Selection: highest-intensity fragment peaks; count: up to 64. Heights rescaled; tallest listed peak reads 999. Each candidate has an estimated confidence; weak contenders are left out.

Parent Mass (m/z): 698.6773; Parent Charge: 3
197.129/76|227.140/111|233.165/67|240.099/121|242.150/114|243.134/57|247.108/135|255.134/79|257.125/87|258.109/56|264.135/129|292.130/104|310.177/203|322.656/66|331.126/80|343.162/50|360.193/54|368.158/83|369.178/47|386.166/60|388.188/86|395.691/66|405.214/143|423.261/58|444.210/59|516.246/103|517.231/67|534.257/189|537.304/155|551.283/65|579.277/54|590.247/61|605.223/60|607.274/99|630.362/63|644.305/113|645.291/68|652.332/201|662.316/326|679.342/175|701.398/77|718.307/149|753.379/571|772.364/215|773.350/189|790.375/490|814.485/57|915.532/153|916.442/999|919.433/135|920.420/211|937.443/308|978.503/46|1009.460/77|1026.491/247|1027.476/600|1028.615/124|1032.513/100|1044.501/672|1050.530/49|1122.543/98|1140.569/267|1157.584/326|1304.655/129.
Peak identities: 240.099 is internal-EQ-H2O, 242.150 is internal-LQ, 243.134 is internal-LE, 257.125 is internal-QQ, 258.109 is internal-EQ, 264.135 is a2+, 292.130 is b2+, 310.177 is y2+, 331.126 is internal-TDN, 343.162 is internal-DNL, 368.158 is internal-EQQ-H2O, 386.166 is internal-EQQ, 388.188 is b3-NH3+, 405.214 is b3+, 423.261 is y3+, 444.210 is internal-TDNL, 516.246 is b4-H2O+, 517.231 is b4-NH3+, 534.257 is b4+, 537.304 is y4+, 644.305 is b5-H2O+, 645.291 is b5-NH3+, 652.332 is y5+, 662.316 is b5+, 753.379 is y6+, 772.364 is b6-H2O+, 773.350 is b6-NH3+, 790.375 is b6+, 916.442 is y7+, 919.433 is b7-H2O+, 920.420 is b7-NH3+, 937.443 is b7+, 1026.491 is y8-H2O+, 1027.476 is y8-NH3+, 1032.513 is b8-H2O+, 1044.501 is y8+, 1050.530 is b8+, 1140.569 is y9-NH3+, 1157.584 is y9+, 1304.655 is y10+
Match: QYLEQQFLQYTDNLYK 0.99
PTMs: none
Monoisotopic mass: 2093.0106 Da
Precursor mass error: -0.2 ppm
Cleavages seen: 13 of 15
Taxon: Saccharomyces cerevisiae
Stretches of unproven order: Q1-Y2, Y15-K16

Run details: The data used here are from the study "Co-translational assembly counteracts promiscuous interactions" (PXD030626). Sample organism: Saccharomyces cerevisiae. Sample conditions: material: affinity pull-down eluate. Proteins were digested with trypsin. What were the spectra measured on? Orbitrap Fusion Lumos. Multiply charged fragments may be listed at their singly charged m/z, since the data were charge-deconvoluted.